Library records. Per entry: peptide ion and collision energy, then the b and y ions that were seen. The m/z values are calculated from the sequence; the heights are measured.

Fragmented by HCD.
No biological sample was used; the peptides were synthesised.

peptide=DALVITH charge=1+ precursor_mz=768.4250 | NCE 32
156.077 480 y(1)
187.071 170 b(2)
257.124 659 y(2)
300.155 999 b(3)
370.208 290 y(3)
399.224 669 b(4)
469.277 70 y(4)
512.308 120 b(5)
613.356 50 b(6)

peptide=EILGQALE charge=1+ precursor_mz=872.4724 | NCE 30
148.060 320 y(1)
243.134 849 b(2)
261.145 370 y(2)
356.218 260 b(3)
413.239 160 b(4)
517.262 150 y(5)
541.298 220 b(5)
612.335 999 b(6)

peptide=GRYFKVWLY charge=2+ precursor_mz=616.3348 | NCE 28
182.081 80 y(1)
214.130 40 b(2)
295.165 270 y(2)
376.216 40 b(6)^2
377.193 20 b(3)
469.256 360 b(7)^2
481.245 80 y(3)
524.262 140 b(4)
525.798 999 b(8)^2
652.357 230 b(5)
708.408 10 y(5)
751.425 370 b(6)
937.504 210 b(7)
1018.540 10 y(7)
1050.588 30 b(8)

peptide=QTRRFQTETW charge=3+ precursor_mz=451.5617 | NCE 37
205.097 573 y(1)
230.114 37 b(2)
271.662 85 b(4)^2
306.145 85 y(2)
345.196 85 b(5)^2
386.215 49 b(3)
409.225 110 b(6)^2
459.749 219 b(7)^2
484.235 37 y(7)^2
524.270 999 b(8)^2
542.316 24 b(4)
574.794 134 b(9)^2
612.810 37 y(9)^2
689.384 37 b(5)

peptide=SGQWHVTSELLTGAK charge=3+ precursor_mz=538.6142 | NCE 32
145.061 450 b(2)
147.113 230 y(1)
218.150 100 y(2)
245.155 40 y(5)^2
273.119 130 b(3)
275.171 390 y(3)
298.632 70 b(5)^2
301.697 40 y(6)^2
348.167 30 b(6)^2
376.219 999 y(4)
398.690 50 b(7)^2
442.206 10 b(8)^2
459.199 30 b(4)
489.303 939 y(5)
506.728 60 b(9)^2
563.270 40 b(10)^2
578.322 390 y(11)^2
596.258 250 b(5)
602.387 669 y(6)
671.362 340 y(12)^2
695.326 240 b(6)
731.430 250 y(7)
735.391 80 y(13)^2
763.902 470 y(14)^2
796.374 160 b(7)
818.462 539 y(8)
883.406 70 b(8)
919.509 589 y(9)
1012.448 300 b(9)
1018.578 370 y(10)
1125.532 110 b(10)
1155.637 110 y(11)
1341.716 10 y(12)

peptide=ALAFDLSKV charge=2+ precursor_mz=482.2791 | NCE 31
118.086 40 y(1)
185.128 879 b(2)
246.181 290 y(2)
256.166 200 b(3)
333.213 330 y(3)
354.700 20 y(6)^2
446.297 190 y(4)
518.261 10 b(5)
561.324 350 y(5)
708.393 440 y(6)
779.430 999 y(7)
892.514 50 y(8)

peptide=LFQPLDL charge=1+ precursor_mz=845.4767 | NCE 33
247.129 160 y(2)
261.160 200 b(2)
360.213 90 y(3)
389.218 180 b(3)
457.266 999 y(4)
486.271 40 b(4)
585.324 50 y(5)
599.355 20 b(5)

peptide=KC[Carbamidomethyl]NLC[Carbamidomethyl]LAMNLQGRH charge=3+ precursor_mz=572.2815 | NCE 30
156.077 999 y(1)
289.133 70 b(2)
305.675 110 y(5)^2
338.649 250 b(5)^2
362.696 170 y(6)^2
369.199 559 y(3)
395.191 120 b(6)^2
403.176 50 b(3)
428.216 160 y(7)^2
430.710 220 b(7)^2
463.735 100 y(8)^2
496.230 40 b(8)^2
497.258 939 y(4)
516.260 240 b(4)
600.292 50 y(10)^2
609.793 70 b(10)^2
610.342 569 y(5)
676.291 529 b(5)
724.385 709 y(6)
780.384 120 b(13)^2
789.375 539 b(6)
793.871 130 y(13)^2
855.425 529 y(7)
860.412 719 b(7)
926.463 240 y(8)
991.452 160 b(8)
1105.495 150 b(9)

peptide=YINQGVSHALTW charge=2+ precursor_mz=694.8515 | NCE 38
205.097 999 y(1)
277.155 679 b(2)
306.145 969 y(2)
391.198 280 b(3)
419.229 10 y(3)
450.222 70 b(8)^2
485.741 20 b(9)^2
490.266 20 y(4)
576.278 60 b(5)
627.325 200 y(5)
675.346 90 b(6)
714.357 180 y(6)
762.378 80 b(7)
813.425 20 y(7)
870.447 150 y(8)
899.437 100 b(8)
970.474 220 b(9)
998.505 20 y(9)
1083.558 80 b(10)
1112.548 140 y(10)

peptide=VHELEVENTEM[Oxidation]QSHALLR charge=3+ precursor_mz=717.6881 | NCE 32
175.119 190 y(1)
237.135 999 b(2)
288.203 110 y(2)
305.195 60 y(5)^2
348.711 50 y(6)^2
366.177 519 b(3)
401.287 150 y(3)
412.741 10 y(7)^2
472.324 220 y(4)
479.261 100 b(4)
486.258 100 y(8)^2
526.256 40 b(9)^2
550.779 20 y(9)^2
601.303 70 y(10)^2
608.304 200 b(5)
609.383 180 y(5)
658.325 120 y(11)^2
696.415 200 y(6)
707.372 100 b(6)
722.846 110 y(12)^2
772.380 120 y(13)^2
824.474 220 y(7)
836.415 100 b(7)
836.902 130 y(14)^2
893.444 180 y(15)^2
932.431 20 b(16)^2
950.458 140 b(8)
957.965 310 y(16)^2
971.509 120 y(8)
1100.552 80 y(9)
1201.599 50 y(10)
1315.642 60 y(11)
1444.685 20 y(12)

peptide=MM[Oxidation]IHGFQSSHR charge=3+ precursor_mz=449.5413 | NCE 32
156.593 50 y(2)^2
175.119 639 y(1)
200.109 60 y(3)^2
243.625 60 y(4)^2
265.117 90 b(4)^2
279.083 230 b(2)
293.627 60 b(5)^2
307.654 30 y(5)^2
312.178 220 y(2)
367.162 20 b(6)^2
381.188 30 y(6)^2
399.210 360 y(3)
409.699 70 y(7)^2
478.228 969 y(8)^2
486.242 999 y(4)
529.226 30 b(4)
534.770 140 y(9)^2
586.248 100 b(5)
608.288 240 y(10)^2
614.300 350 y(5)
733.316 90 b(6)
761.369 180 y(6)
818.390 689 y(7)
861.375 10 b(7)
955.449 130 y(8)

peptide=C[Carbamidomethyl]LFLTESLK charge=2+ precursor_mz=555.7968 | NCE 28
147.113 30 y(1)
260.197 20 y(2)
274.122 390 b(2)
347.229 50 y(3)
419.239 10 y(7)^2
421.190 180 b(3)
476.271 50 y(4)
534.274 20 b(4)
577.319 210 y(5)
690.403 310 y(6)
837.472 999 y(7)
950.556 60 y(8)